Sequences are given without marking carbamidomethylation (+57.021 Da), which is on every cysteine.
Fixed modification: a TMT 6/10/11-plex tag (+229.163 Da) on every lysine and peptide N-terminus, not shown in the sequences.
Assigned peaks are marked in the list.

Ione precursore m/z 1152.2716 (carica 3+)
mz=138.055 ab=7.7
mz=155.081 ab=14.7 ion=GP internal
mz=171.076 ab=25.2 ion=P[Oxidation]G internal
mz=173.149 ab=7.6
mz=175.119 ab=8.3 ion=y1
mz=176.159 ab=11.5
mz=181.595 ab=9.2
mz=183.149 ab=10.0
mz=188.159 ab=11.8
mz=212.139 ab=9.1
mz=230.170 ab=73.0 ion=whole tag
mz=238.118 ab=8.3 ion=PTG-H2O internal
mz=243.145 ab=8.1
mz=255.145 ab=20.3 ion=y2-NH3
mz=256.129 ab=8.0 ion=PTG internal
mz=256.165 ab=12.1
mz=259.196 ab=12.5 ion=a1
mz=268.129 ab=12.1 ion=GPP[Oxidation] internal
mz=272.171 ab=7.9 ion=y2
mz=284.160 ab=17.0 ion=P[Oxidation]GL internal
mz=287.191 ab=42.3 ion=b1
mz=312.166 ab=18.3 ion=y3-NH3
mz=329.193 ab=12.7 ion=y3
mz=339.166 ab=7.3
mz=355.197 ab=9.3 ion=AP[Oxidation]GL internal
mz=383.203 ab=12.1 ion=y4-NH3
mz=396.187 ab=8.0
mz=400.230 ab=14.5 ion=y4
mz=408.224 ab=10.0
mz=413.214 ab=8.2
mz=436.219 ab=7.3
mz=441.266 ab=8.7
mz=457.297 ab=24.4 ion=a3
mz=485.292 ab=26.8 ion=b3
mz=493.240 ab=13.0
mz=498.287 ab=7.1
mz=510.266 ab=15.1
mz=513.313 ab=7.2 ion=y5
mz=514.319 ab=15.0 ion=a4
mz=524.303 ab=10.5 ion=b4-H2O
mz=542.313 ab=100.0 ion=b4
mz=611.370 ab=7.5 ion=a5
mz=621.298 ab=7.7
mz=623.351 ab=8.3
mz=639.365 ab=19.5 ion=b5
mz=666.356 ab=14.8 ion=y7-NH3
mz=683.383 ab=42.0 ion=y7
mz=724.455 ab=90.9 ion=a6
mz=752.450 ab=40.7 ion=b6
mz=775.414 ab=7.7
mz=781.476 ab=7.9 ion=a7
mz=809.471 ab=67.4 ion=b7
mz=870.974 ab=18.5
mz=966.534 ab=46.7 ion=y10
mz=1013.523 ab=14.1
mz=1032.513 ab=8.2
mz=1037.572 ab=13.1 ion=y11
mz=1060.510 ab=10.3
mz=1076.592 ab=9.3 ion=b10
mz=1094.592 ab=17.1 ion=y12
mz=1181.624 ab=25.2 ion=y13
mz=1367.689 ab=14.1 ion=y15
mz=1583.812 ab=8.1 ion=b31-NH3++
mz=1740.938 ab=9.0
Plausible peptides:
* GPTGPIGPP[Oxidation]GP[Oxidation]AGQP[Oxidation]GDKGESGAP[Oxidation]GLP[Oxidation]GIAGPR	0.45
Neutral mass: 3453.793 Da

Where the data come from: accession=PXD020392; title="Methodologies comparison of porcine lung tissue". organism=Sus scrofa domesticus. Lung proteins extracted by boiling in SDS/NP-40 lysis buffer, BCA and in-gel quantitation, TMT 11-plex labelling, peptide fractionation, Orbitrap LC-MS with MS2, SPS-MS3 or RTS-MS3 acquisition. Experimental condition: material: lung tissue; tmt mix: control and hydrogen sulfide inhalation lung samples; fraction: fraction 4. The protease here was trypsin. Acquired on Orbitrap Fusion Lumos with HCD.